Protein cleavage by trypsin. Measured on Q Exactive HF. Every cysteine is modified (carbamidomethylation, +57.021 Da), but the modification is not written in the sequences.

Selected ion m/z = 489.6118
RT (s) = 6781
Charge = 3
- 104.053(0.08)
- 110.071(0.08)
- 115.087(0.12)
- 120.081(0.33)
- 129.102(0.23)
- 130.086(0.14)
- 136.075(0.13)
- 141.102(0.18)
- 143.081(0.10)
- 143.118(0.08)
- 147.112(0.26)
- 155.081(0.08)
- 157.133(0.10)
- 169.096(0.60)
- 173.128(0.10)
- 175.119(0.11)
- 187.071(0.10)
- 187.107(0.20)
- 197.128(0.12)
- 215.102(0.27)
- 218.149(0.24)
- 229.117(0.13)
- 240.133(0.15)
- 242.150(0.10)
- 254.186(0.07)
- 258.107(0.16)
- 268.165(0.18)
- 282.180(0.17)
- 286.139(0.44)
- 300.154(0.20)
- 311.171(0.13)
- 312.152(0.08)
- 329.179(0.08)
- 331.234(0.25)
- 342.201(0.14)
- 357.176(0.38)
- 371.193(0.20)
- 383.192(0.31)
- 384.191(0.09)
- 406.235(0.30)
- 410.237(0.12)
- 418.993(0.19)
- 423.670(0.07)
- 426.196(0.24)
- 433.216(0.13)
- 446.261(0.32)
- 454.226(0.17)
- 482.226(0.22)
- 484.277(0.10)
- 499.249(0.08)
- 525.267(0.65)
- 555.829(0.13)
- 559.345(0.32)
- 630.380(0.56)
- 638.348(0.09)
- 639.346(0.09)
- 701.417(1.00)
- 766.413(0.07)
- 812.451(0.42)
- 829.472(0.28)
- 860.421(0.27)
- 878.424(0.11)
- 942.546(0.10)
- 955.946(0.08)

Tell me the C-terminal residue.
Lysine [K].

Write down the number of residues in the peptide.
15 residues in total.

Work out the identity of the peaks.
mz,ion
147.11,y(1)
218.15,y(2)
331.23,y(3)
446.26,y(4)
559.35,y(5)
630.38,y(6)
701.42,y(7)
829.47,y(8)
942.55,y(9)
555.83,y(11)²⁺
215.10,b(2)
286.14,b(3)
357.18,b(4)
454.23,b(5)
525.27,b(6)
638.35,b(7)
766.41,b(8)
129.10,y(1)-H2O
130.09,y(1)-NH3
812.45,y(8)-NH3
406.24,y(8)-H2O²⁺
187.11,a(2)
329.18,a(4)
115.09,AA-CO internal
141.10,AP-CO internal
143.08,AA internal
169.10,AP internal
187.07,DA internal
229.12,LD internal
240.13,AAP internal
242.15,IQ internal
258.11,DAA internal
282.18,PAI internal
300.15,ALD internal
311.17,AAPA internal
342.20,LDL internal
371.19,AALD internal
410.24,PAIQ internal

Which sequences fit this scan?
1. VDAAPAIQAALDLAK: confident, 99%